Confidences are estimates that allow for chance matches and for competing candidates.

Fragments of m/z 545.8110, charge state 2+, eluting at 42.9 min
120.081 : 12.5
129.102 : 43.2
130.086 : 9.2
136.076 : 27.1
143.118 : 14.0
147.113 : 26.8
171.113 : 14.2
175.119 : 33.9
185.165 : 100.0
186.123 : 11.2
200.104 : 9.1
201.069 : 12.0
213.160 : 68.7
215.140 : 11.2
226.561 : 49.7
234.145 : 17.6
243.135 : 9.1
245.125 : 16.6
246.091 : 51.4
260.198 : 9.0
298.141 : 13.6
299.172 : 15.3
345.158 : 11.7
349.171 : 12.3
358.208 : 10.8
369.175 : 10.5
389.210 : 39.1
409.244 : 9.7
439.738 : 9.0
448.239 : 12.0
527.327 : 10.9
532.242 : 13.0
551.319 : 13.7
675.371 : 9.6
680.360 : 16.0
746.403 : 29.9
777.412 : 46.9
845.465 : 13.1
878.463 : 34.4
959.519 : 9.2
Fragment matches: 147.113: y1; 409.244: y3; 551.319: y5; 680.360: y6; 777.412: y7; 389.210: y7²⁺; 878.463: y8; 439.738: y8²⁺; 213.160: b2; 129.102: y1-H2O; 130.086: y1-NH3; 185.165: a2; 215.140: internal IT; 298.141: internal PEA; 369.175: internal PEAA; 532.242: internal PEAAY; 136.076: Imm-Y
Sequences that fit:
* VITPEAAYVK (99%)
PTMs: none | Elemental formula: C51H83N11O15 | Precursor mass error: +0.4 ppm | Backbone bonds with an ion: 6 of 9 | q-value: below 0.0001 | Taxon: Fervidobacterium pennivorans | Termini: one end was not made by the enzyme

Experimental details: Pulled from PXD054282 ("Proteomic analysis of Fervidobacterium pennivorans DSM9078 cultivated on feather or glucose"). The sample originates from Fervidobacterium pennivorans DSM 9078. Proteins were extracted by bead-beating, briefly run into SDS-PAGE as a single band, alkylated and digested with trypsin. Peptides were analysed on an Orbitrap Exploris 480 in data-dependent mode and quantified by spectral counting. Recorded for this sample: strain: DSM 9078; genome: CP003260. The enzyme used for digestion was trypsin. MS/MS acquired on Orbitrap Exploris 480.